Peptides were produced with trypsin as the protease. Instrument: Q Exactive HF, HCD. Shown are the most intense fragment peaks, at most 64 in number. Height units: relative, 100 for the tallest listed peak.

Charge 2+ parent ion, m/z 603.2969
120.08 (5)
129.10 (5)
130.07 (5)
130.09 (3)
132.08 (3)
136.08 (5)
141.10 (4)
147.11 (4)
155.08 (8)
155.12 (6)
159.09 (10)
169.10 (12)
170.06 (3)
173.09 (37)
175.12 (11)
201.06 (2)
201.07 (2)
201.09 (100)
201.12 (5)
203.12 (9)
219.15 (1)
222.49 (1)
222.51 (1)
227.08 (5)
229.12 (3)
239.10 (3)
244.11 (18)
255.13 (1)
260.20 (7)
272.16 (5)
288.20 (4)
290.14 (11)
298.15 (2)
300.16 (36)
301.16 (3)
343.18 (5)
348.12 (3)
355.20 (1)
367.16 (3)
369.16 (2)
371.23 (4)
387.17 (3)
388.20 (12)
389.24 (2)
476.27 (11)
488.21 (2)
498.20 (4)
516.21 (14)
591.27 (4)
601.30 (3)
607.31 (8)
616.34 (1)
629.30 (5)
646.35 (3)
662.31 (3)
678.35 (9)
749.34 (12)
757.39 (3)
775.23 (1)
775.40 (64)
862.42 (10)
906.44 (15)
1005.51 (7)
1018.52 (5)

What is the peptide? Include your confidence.
AEVMPAMSELK
Confidence: almost certain

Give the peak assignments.
m/z 129.10: y1-H2O
m/z 130.09: y1-NH3
m/z 141.10: internal PA-CO
m/z 147.11: y1
m/z 169.10: internal PA
m/z 173.09: a2
m/z 201.09: b2
m/z 201.12: internal EV-CO
m/z 229.12: internal EV
m/z 260.20: y2
m/z 272.16: a3
m/z 300.16: b3
m/z 348.12: internal MSE
m/z 371.23: y3-H2O
m/z 387.17: internal PAMS
m/z 388.20: y7++
m/z 389.24: y3
m/z 476.27: y4
m/z 516.21: internal PAMSE
m/z 607.31: y5
m/z 678.35: y6
m/z 757.39: y7-H2O
m/z 775.40: y7
m/z 906.44: y8
m/z 1005.51: y9

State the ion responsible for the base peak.
The ion observed at m/z 201.09 is b2. It represents the first 2 residues (AE), charge 1+.

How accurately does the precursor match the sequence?
m/z (calc) = 603.2989; error = -3.3 ppm.

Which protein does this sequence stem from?
Beta-gamma crystallin domain containing 3 (Crybg3, A0A338P6N4), residues 1614 to 1624.